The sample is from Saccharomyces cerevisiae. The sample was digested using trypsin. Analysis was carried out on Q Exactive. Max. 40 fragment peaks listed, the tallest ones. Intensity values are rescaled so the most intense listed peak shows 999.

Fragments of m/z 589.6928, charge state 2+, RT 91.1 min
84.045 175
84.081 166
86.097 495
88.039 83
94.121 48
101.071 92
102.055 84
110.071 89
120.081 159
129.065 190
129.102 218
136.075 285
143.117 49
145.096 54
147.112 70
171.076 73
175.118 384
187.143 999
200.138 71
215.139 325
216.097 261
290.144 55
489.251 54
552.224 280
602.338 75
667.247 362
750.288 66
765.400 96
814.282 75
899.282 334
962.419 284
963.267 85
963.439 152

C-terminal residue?
That is arginine (R).

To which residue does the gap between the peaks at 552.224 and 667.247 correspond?
gap=115.023; residue=aspartate (D); residue mass=115.027

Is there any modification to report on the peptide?
Reportable modification: yes; methylthio (MMTS) blocking on C3, oxidation on M4 and methylthio (MMTS) blocking on C6.

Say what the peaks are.
175.118: y1 +R, 290.144: y2 +D, 552.224: y4 +C[+45.9877]L, 667.247: y5 +D, 814.282: y6 +M[+15.9949], 216.097: b2 +TN, 750.288: y6-64, 899.282: y7-64, 86.097: immonium L/I, 88.039: immonium D

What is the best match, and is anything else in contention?
TNC[+45.9877]M[+15.9949]DC[+45.9877]LDR
Estimated confidence: 99%